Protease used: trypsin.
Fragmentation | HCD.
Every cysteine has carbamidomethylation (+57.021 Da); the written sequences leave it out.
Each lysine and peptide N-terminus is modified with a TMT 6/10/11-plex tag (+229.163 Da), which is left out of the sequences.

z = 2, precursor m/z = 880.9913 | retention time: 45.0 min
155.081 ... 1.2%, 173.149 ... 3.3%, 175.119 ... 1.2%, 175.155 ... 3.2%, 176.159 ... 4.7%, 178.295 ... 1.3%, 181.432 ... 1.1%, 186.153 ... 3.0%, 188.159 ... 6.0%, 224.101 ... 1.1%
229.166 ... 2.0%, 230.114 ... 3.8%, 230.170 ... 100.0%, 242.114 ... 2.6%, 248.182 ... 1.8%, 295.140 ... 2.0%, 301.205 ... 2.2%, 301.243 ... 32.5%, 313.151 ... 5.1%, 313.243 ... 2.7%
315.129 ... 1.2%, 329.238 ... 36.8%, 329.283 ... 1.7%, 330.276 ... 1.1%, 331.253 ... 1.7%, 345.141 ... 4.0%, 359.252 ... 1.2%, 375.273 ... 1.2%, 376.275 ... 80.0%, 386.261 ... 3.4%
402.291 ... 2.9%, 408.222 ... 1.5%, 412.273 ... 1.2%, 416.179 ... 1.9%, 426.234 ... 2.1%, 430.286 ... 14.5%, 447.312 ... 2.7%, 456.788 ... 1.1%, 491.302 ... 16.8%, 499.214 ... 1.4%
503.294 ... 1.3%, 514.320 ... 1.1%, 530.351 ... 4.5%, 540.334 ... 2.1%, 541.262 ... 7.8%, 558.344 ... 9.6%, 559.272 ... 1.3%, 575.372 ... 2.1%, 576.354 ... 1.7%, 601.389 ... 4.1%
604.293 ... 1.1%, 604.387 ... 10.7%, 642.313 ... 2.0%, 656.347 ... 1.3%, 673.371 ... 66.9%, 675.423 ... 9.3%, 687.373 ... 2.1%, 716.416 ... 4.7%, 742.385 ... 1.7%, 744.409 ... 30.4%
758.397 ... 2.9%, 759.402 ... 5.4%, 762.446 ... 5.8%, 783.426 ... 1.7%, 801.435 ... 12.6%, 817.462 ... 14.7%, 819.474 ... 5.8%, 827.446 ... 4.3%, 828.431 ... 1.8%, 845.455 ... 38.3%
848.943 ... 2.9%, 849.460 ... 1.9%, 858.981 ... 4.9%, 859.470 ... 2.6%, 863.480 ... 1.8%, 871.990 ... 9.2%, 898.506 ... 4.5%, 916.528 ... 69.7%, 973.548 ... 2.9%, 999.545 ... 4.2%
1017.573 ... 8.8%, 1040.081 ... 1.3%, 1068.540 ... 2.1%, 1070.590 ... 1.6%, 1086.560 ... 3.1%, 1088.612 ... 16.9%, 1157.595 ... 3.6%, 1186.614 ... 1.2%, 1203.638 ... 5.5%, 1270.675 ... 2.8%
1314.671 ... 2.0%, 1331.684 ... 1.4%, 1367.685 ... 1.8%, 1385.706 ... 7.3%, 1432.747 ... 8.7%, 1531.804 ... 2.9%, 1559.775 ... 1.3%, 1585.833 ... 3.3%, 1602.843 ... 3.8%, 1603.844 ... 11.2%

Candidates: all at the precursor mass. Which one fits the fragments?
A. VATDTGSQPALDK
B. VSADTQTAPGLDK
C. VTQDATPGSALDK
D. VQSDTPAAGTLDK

(C)
Matched fragment ions of the b and y series: 10 for A, 9 for B, 20 for C and 10 for D.

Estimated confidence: high
Fragment matches: whole tag = 230.170, y1 = 376.275, y7 = 916.528, b4 = 673.371, b6 = 845.455, b1 = 329.238, a1 = 301.243, b5 = 744.409, y9 = 1088.612, y2 = 491.302, a6 = 817.462, b2 = 430.286, y3 = 604.387, b3 = 558.344, y4 = 675.423, p-H2O++ = 871.990, y8 = 1017.573, y12 = 1432.747, internal PGSALD = 541.262, b12 = 1385.706, y6 = 819.474, y10 = 1203.638, internal PGSA = 313.151, a5 = 716.416, a3 = 530.351, b6-H2O = 827.446, internal TQD = 345.141, internal TQ = 230.114, b10 = 1157.595, b9 = 1086.560, a2 = 402.291, b11 = 1270.675, internal PGS = 242.114, b3-H2O = 540.334, internal PGSAL = 426.234, y11-NH3 = 1314.671, internal TQDA = 416.179, b6-NH3 = 828.431, b4-NH3 = 656.347, b2-H2O = 412.273, y1-NH3 = 359.252, y10-NH3 = 1186.614, internal QDA = 315.129, internal PG = 155.081, internal PGS-H2O = 224.101